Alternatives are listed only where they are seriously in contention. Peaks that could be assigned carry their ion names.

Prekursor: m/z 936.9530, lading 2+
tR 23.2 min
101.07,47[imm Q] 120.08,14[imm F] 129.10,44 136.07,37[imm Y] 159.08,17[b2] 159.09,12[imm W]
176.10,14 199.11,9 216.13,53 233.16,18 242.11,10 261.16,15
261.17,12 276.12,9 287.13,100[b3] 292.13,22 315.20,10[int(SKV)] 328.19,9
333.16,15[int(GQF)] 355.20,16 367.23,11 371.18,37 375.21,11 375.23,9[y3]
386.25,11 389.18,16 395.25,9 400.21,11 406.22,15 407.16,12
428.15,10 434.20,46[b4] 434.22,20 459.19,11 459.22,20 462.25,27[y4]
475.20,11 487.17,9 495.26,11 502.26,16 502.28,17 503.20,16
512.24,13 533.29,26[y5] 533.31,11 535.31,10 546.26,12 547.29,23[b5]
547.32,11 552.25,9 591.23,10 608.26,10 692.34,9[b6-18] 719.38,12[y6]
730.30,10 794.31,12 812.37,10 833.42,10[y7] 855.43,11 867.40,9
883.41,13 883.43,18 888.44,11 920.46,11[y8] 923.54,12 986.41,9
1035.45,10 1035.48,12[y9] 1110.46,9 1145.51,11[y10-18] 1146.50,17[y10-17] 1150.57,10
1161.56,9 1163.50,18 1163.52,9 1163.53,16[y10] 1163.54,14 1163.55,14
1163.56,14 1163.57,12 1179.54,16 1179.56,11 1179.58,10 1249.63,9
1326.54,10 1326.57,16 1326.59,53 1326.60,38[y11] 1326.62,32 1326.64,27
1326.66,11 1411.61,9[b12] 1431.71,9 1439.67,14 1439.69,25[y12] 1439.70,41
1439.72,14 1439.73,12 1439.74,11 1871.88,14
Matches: {"TGQFLYQDSNWASKVE": "fairly high, 90%"}
Modifications: none
Formula: C84H121N21O28
Theoretical neutral mass: 1871.8690 Da
Mass error: +12.0 ppm
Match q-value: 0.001
Organism: Homo sapiens
Residues whose order the peaks leave open: T1-G2, K14-E16

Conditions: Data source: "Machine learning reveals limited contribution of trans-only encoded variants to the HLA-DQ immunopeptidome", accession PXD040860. The sample analysed here came from Homo sapiens. The sample: run type: fraction series; strain: IHW09090; material: HLA-homozygous B lymphoblastoid cells; medium: RPMI with 15% fetal bovine serum and sodium pyruvate; extract: HLA-DQ-bound peptides (SPVL3 antibody affinity eluate); fraction: RP-HPLC fraction 22. Enzyme: none (no digestion step). Which instrument? TripleTOF 5600.